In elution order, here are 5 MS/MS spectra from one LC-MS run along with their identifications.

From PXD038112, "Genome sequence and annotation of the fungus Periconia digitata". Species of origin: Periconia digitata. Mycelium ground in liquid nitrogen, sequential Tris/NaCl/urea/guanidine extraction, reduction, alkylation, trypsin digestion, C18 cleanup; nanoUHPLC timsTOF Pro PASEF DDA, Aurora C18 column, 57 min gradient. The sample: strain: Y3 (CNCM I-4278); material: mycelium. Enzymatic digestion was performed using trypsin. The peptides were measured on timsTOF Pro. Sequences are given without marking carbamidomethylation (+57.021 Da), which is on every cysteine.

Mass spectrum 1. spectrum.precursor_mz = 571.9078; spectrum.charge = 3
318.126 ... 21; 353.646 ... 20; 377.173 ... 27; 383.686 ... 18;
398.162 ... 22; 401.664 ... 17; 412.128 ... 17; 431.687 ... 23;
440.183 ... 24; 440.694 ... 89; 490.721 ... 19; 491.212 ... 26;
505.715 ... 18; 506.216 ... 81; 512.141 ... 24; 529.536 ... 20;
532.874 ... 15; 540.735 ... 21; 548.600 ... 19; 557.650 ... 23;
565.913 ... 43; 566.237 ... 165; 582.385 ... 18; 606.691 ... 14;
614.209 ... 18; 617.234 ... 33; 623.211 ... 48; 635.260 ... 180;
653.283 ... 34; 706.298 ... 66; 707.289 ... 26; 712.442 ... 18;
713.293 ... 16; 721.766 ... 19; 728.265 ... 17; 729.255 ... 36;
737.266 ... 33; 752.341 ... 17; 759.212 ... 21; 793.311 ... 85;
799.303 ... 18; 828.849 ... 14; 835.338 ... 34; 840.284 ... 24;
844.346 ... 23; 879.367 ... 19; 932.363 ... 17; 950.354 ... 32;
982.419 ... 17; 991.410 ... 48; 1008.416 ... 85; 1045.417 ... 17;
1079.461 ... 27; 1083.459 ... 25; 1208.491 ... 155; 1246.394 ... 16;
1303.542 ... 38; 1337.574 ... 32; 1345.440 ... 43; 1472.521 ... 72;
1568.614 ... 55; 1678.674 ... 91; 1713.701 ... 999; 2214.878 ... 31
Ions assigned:
mz,ion
377.173,y3
506.216,y4
635.260,y5
706.298,y6
353.646,y6(2+)
835.338,y7
950.354,y8
623.211,y10(2+)
1472.521,y12
793.311,y13(2+)
582.385,b5
879.367,b7
440.183,b7(2+)
1008.416,b8
1079.461,b9
1208.491,b10
932.363,y8-H2O
557.650,y9-H2O(2+)
614.209,y10-H2O(2+)
728.265,y12-NH3(2+)
1568.614,y13-NH3
565.913,p-H2O(3+)
566.237,p-NH3(3+)
1713.701,p
Best hit: KIQVLEDEAEESDR and an iron(III) ion in place of three protons (+52.911 Da), position not fixed by the fragments
Probability: 0.90

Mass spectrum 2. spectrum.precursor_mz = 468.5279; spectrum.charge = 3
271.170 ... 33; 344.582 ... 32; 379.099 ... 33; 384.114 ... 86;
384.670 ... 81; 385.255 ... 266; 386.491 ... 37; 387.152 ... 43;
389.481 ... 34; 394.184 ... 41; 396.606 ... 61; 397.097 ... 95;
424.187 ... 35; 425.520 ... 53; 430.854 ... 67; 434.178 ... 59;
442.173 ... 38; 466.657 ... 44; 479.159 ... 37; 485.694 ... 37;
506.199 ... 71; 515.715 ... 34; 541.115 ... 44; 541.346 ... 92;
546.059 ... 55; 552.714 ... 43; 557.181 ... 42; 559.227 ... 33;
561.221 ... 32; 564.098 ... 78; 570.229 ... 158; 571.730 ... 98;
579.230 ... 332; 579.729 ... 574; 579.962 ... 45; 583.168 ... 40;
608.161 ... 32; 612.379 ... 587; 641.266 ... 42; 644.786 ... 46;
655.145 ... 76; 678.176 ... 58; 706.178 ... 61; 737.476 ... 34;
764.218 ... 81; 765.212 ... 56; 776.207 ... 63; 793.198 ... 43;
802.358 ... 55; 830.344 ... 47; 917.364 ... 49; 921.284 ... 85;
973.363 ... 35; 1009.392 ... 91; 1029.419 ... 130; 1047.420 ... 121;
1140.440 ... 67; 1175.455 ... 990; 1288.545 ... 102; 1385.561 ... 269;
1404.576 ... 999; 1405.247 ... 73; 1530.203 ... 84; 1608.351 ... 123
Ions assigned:
mz,ion
385.255,y3
541.346,y5
612.379,y6
917.364,y8
1175.455,y10
1288.545,y11
644.786,y11(2+)
655.145,b5
396.606,b6(2+)
579.230,y10-H2O(2+)
579.729,y10-NH3(2+)
Best hit: DLEEDHAGVPLR and an iron(III) ion in place of three protons (+52.911 Da), position not fixed by the fragments
Probability: 0.90

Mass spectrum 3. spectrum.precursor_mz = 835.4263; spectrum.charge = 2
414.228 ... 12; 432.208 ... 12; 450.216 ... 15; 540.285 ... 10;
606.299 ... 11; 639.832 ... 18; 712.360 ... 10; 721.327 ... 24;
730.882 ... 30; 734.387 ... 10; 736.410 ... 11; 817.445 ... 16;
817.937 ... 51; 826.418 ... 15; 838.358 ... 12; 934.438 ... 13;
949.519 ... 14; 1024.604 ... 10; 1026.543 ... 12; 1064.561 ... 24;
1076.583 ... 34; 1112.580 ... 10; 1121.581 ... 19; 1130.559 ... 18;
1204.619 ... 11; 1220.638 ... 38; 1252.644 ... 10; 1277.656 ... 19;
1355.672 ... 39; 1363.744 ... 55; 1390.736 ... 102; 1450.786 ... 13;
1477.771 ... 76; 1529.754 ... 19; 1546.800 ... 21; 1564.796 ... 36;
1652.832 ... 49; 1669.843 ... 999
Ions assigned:
mz,ion
450.216,y5
606.299,y7
721.327,y8
934.438,y10
1130.559,y12
1355.672,y14
540.285,b4
736.410,b6
949.519,b8
1121.581,b10
1220.638,b11
1277.656,b12
1390.736,b13
1477.771,b14
1564.796,b15
432.208,y5-H2O
730.882,b14-NH3(2+)
1546.800,b15-H2O
826.418,p-H2O(2+)
1669.843,p
Best hit: WKPQPVVNN(deam)GVGLSSS
Probability: 0.99
Error: -5.4 ppm | Intensity explained: 80% | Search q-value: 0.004

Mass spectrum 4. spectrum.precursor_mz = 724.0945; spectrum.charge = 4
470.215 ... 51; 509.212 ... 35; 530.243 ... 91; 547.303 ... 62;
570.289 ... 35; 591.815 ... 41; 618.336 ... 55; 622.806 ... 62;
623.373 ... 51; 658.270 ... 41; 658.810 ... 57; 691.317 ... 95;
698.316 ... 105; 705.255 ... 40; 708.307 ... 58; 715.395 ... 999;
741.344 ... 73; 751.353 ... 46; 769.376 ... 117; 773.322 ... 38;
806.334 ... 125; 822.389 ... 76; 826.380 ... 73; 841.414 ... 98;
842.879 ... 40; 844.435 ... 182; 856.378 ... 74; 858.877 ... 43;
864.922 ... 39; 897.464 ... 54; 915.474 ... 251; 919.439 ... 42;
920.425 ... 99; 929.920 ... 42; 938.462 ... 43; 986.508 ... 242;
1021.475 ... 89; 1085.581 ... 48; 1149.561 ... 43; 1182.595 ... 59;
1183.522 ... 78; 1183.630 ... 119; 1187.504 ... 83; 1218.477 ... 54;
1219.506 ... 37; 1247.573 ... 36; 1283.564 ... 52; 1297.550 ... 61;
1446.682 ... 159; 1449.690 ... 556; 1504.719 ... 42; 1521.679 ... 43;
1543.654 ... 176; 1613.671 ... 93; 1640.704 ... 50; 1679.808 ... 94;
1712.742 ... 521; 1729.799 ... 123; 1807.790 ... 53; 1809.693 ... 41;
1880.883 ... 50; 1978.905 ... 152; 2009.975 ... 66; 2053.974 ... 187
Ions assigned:
mz,ion
547.303,y5
618.336,y6
715.395,y7
844.435,y8
915.474,y9
986.508,y10
1085.581,y11
591.815,y12(2+)
2053.974,y20
530.243,b5
769.376,b8
1218.477,b12
1543.654,b15
1640.704,b16
1978.905,b20
897.464,y9-H2O
920.425,y18-H2O(2+)
751.353,b8-H2O
822.389,b9-H2O
919.439,b10-H2O
1297.550,b13-H2O
Best hit: VEETAPAAAPVEPVEPAPVAAEPATEAVK, carrying an iron(III) ion in place of three protons (+52.911 Da) at an undetermined site
Probability: 0.90

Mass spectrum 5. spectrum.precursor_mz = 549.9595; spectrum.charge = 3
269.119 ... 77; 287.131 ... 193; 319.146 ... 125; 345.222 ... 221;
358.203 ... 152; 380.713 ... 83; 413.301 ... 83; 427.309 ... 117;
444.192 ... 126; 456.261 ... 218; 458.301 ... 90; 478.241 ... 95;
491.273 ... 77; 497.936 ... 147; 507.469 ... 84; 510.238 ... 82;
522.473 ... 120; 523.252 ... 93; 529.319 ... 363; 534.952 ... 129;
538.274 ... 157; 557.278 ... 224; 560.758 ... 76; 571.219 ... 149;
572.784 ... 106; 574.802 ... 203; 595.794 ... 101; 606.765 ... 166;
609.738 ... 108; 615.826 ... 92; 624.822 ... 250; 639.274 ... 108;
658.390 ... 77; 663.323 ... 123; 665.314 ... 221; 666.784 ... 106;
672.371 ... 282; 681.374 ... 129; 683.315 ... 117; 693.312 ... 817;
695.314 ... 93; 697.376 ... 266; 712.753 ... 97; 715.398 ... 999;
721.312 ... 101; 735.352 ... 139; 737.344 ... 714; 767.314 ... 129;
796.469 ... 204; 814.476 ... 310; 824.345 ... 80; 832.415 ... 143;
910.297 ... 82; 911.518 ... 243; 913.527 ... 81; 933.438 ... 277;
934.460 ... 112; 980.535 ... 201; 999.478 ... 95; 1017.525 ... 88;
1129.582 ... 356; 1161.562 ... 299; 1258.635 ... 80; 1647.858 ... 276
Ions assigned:
mz,ion
345.222,y3
458.301,y4
658.390,y6
715.398,y7
358.203,y7(2+)
814.476,y8
911.518,y9
456.261,y9(2+)
624.822,y12(2+)
681.374,y13(2+)
287.131,b3
737.344,b7
933.438,b9
697.376,y7-H2O
796.469,y8-H2O
615.826,y12-H2O(2+)
672.371,y13-H2O(2+)
269.119,b3-H2O
Best hit: TGQIVDVPVGEALLGR plus an aluminium ion in place of three protons (+23.958 Da), site not determined
Probability: 0.90